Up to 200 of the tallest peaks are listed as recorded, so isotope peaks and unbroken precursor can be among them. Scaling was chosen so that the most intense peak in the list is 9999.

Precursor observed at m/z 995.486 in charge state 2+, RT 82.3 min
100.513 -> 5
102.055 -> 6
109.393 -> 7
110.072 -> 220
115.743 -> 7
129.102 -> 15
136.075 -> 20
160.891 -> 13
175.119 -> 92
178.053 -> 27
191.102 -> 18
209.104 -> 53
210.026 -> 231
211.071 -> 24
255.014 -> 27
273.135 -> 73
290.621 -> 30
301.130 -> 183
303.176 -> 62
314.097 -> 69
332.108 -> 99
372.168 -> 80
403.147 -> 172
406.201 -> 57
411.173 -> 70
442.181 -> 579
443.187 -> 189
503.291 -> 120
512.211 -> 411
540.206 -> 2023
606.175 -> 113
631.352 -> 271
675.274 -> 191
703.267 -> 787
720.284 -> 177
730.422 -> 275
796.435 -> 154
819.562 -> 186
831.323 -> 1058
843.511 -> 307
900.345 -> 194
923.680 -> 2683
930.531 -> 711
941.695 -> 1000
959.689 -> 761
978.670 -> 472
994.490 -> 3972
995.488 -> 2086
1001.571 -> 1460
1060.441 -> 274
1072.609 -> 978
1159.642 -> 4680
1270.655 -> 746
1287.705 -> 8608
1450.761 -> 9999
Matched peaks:
175.119  y1 +R
303.176  y2 +Q
503.291  y4 +TV
631.352  y5 +Q
730.422  y6 +V
843.511  y7 +L
930.531  y8 +S
1001.571  y9 +A
1072.609  y10 +A
1159.642  y11 +S
1287.705  y12 +Q
1450.761  y13 +Y
332.108  b3 +[+42.0106]-SSD
403.147  b4 +A
540.206  b5 +H
703.267  b6 +Y
831.323  b7 +Q
1060.441  b10 +SAA
1270.655  y12-NH3
314.097  b3-H2O
900.345  b8-H2O
102.055  a1
512.211  a5
675.274  a6
995.488  precursor++
209.104  internal AH
273.135  internal HY-CO
301.130  internal HY
372.168  internal AHY
110.072  H immonium
136.075  Y immonium
What it could be: {"[+42.0106]-SSDAHYQSAASLVQTVQR": "99%"}
Modifications: acetylation on the N-terminus; Chemical formula: C83H132N26O31; Calculated mass: 1988.9552 Da; Bond coverage: 14 of 17; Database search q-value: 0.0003; Protein's organism: Chlamydomonas reinhardtii; Residues whose order the peaks leave open: S1-D3, T15-V16

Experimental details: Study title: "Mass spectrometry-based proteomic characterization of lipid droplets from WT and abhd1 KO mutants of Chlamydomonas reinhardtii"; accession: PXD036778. The specimen is from Chlamydomonas reinhardtii. Conditions of this sample: material: isolated lipid droplets; treatment: nitrogen starvation; genotype: wild type. The protease used was trypsin. Mass spectrometer used: Q Exactive HF.